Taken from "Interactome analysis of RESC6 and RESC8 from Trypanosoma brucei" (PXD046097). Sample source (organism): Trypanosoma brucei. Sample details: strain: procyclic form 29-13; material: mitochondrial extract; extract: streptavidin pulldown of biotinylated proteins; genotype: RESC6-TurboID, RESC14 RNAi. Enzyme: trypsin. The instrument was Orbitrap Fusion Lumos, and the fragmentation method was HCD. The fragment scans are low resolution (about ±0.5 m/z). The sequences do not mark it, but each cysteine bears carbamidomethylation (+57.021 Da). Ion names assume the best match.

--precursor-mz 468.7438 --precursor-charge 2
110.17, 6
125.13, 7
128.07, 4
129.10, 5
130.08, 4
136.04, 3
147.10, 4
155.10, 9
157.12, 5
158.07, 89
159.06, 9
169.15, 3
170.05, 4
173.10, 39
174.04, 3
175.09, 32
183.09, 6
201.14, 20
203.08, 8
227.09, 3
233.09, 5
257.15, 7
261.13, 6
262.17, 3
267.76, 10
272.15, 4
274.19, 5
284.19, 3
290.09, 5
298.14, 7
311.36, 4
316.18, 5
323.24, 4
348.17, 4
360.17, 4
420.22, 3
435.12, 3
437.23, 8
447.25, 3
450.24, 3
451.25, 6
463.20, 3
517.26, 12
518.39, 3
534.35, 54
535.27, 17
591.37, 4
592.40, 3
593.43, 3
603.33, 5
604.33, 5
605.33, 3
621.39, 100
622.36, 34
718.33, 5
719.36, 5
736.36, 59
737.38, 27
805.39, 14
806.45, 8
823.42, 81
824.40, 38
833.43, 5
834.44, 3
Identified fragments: 621.39 y5; 158.07 y1-NH3; 823.42 y7; 736.36 y6; 534.35 y4; 173.10 a2; 824.40 y7 13C; 622.36 y5 13C; 175.09 y1; 737.38 y6 13C; 201.14 b2; 535.27 y4 13C; 805.39 y7-H2O; 517.26 y4-NH3; 267.76 y4²⁺; 437.23 y3; 257.15 y2-NH3; 298.14 b3-H2O; 183.09 b2-H2O; 604.33 y5-NH3; 274.19 y2; 157.12 y1-H2O; 718.33 y6-H2O; 316.18 b3; 603.33 y5-H2O; 136.04 imm(Y); 518.39 y4-NH3 13C; 420.22 y3-NH3
Proposed peptides: {"LSDSPYVR": 0.99}
PTMs: none; Calculated mass: 935.4712 Da; Mass error: +1.9 ppm; Explained intensity: 81%; Bond coverage: 7 of 7; From protein: NAD-specific glutamate dehydrogenase (Tb09.160.4310, Q38EX6); Species: Trypanosoma brucei; Precursor neutral mass: 935.473 Da; Stretches of unproven order: none